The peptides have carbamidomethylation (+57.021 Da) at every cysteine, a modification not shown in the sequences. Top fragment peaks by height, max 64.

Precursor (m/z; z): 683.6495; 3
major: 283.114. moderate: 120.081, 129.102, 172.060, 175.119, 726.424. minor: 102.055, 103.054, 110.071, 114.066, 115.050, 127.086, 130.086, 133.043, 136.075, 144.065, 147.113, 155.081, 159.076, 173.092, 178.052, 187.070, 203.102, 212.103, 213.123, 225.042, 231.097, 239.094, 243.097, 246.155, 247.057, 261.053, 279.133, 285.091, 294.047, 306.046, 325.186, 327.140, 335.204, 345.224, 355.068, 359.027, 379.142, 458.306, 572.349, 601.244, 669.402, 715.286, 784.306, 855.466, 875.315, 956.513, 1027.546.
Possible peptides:
1. AADK(succ)DNCFATEGPNLVAR (55%)
2. none of these (45%)
Observed mass: 2047.927 Da
What each peak is: [(102.055, "immonium E"), (120.081, "immonium F"), (133.043, "immonium C(cam)"), (175.119, "y_1"), (246.155, "y_2"), (325.186, "internal-PNL"), (335.204, "y_6++"), (345.224, "y_3"), (379.142, "internal-CFA"), (458.306, "y_4"), (572.349, "y_5"), (601.244, "b_5"), (669.402, "y_6"), (715.286, "b_6"), (726.424, "y_7"), (855.466, "y_8"), (875.315, "b_7"), (956.513, "y_9"), (1027.546, "y_10")]

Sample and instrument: The sample was taken from Rattus norvegicus. The sample: method: nanoLC-MS/MS, data-dependent acquisition, label-free. The protease used was trypsin.